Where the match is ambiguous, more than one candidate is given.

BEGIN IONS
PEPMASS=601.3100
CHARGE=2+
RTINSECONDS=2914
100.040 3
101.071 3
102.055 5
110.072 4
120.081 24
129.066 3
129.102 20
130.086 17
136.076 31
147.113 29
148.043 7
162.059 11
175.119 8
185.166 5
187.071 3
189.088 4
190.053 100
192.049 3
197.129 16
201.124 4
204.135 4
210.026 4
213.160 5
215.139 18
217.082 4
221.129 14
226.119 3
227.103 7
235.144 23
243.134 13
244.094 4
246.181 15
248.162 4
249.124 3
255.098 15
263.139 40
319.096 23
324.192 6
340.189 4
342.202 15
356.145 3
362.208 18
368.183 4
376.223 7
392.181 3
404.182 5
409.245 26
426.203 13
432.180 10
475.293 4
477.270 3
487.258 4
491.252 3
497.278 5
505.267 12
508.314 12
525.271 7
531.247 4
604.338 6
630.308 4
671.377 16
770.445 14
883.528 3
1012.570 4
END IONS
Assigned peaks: y1 at 147.113; y2 at 246.181; y3 at 409.245; y4 at 508.314; y5 at 671.377; y6 at 770.445; y7 at 883.528; y8 at 1012.570; b1 at 190.053; b2 at 319.096; b3 at 432.180; b4 at 531.247; y1-H2O at 129.102; y1-NH3 at 130.086; b2-CH4SO at 255.098; b3-CH4SO at 368.183; a1 at 162.059; a3 at 404.182; int. IV-CO at 185.166; int. IV at 213.160; int. EI-CO at 215.139; int. VY-CO at 235.144; int. EI at 243.134; int. VY at 263.139; int. EIV-H2O at 324.192; int. EIV at 342.202; int. VYV at 362.208; int. IVY at 376.223; int. YVY at 426.203; int. IVYV at 475.293; int. EIVY at 505.267; int. VYVY at 525.271; immonium E at 102.055; immonium Y at 136.076
Proposed peptides: {"(ac)-M(ox)EIVYVYVK": "99%"}
Modifications: acetylation on the N-terminus and oxidation on M1 | Molecular formula: C57H88N10O16S | Theoretical neutral mass: 1200.6100 Da | Share of listed intensity explained: 77% | Bond coverage: 8 of 8 | Protein match: Dynein axonemal intermediate chain 2 (DNAI2, Q9GZS0) | Organism: Homo sapiens | Observed mass: 1200.605 Da | Order taken from the database: none

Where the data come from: This one is from Homo sapiens. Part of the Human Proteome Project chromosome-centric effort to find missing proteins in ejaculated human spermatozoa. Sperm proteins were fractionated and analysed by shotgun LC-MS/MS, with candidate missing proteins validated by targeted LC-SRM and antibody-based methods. The sample: material: ejaculated spermatozoa. For digestion, trypsin was used. Frag. method: HCD.